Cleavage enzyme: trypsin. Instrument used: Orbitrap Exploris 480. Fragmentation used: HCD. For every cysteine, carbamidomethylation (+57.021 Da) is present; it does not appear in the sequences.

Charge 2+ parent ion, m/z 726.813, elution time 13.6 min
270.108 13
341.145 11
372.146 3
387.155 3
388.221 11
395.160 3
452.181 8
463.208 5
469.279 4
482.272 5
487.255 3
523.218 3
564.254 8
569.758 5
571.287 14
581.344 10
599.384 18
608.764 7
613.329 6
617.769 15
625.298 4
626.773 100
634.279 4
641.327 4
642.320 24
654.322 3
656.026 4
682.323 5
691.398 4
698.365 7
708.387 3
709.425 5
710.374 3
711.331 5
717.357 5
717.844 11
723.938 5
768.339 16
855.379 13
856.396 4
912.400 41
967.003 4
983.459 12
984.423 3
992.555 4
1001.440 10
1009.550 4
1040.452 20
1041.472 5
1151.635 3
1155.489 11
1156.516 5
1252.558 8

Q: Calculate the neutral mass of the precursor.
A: By the relation M = (m/z − 1.00728) × 2, M is 1451.611 Da.

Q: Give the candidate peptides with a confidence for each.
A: EAPDGAGSGFTCQR
How sure: near certain, 99%
Other contenders: none found

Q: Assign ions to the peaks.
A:
270.11: int(PDG)
341.15: int(APDG)
395.16: b4-H2O
452.18: b5-H2O
463.21: y3
523.22: b6-H2O
564.25: y4
617.77: y12-H2O(2+)
626.77: y12(2+)
711.33: y5
768.34: y6
855.38: y7
912.40: y8
1040.45: y10
1155.49: y11
1252.56: y12

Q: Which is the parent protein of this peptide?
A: Lipoprotein (MXAN_4568, Q1D3N7), residues 155 to 168.

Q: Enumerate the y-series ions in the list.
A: y3, y4, y5, y6, y7, y8, y10, y11 and y12.

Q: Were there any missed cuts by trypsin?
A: Zero missed sites.